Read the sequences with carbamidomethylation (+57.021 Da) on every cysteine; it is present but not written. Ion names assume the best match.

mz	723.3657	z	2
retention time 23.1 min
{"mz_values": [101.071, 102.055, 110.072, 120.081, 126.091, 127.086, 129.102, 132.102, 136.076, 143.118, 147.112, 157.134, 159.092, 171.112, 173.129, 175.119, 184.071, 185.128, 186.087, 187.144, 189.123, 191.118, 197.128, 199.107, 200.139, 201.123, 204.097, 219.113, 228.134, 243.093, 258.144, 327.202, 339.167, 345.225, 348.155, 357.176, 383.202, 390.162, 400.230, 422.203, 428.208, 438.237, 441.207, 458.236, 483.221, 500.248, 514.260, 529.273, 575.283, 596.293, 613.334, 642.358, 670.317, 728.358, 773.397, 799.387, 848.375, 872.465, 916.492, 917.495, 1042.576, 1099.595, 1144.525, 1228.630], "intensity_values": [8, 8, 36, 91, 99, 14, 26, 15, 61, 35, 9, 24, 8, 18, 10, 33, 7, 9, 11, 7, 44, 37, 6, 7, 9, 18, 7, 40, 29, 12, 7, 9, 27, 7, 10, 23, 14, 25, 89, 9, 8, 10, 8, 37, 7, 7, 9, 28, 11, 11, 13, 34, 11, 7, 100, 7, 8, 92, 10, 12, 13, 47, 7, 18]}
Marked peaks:
132.102: y1 +L
189.123: y2 +G
201.123: b2 +VT
258.144: b3 +G
500.248: b5 +QN
613.334: b6 +I
728.358: b7 +D
799.387: b8 +A
1144.525: b13
171.112: y2-H2O
483.221: b5-NH3
173.129: a2
101.071: imm. Q
Call: VTGQNIDASGGSGLGL (prob. 90%)
Chemical formula: C59H100N18O24
Cleavages seen: 9 of 15
Protein match: 3-oxoacyl-[acyl-carrier protein] reductase (SCO6282, Q93S07)
Precursor neutral mass: 1444.717 Da
Specificity: one end was not made by the enzyme

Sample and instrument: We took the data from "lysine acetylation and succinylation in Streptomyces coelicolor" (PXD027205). The origin of the sample is Streptomyces coelicolor. Sample details: strain: M145; material: mycelium cells; medium: TSB with 50 mM glucose; time: log phase, 2 days. Proteins were digested with trypsin. Spectra were acquired by HCD fragmentation; the instrument was Q Exactive HF-X.